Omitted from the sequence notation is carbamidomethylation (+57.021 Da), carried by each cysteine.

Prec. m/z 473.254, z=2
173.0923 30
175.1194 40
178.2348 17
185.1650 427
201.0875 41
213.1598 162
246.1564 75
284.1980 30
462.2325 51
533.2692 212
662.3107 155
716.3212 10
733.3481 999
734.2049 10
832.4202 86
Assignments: y1 at 175.12 | y2 at 246.16 | y4 at 462.23 | y5 at 533.27 | y6 at 662.31 | y7 at 733.35 | y8 at 832.42 | b2 at 213.16 | b3 at 284.20 | y7-NH3 at 716.32 | a2 at 185.17 | int AE-CO at 173.09 | int AE at 201.09
Putative peptide: LVAEASEAR
Conf.: 99%
Modifications: none | Intensity explained: 99% | Protein match: Glucosidase 2 subunit beta (LOC113496754, A0A7E5VUD8) | Position in protein: 364-372 | Species: Trichoplusia ni | Precursor neutral mass: 944.493 Da | Residues the ladder does not order: S6-E7

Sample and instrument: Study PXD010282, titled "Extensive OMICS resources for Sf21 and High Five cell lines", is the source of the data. Species listed for the study: Spodoptera frugiperda and Trichoplusia ni. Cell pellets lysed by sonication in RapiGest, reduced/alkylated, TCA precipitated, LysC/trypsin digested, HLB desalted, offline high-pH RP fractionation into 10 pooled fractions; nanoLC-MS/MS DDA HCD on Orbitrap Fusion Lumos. Conditions of this sample: strain: High Five; material: cells; extract: tryptic peptides, high pH reversed-phase prefractionated; method: MaxQuant Andromeda peak list, HCD FTMS. Digestion protease: trypsin. Multiply charged fragments may be listed at their singly charged m/z, since the data were charge-deconvoluted.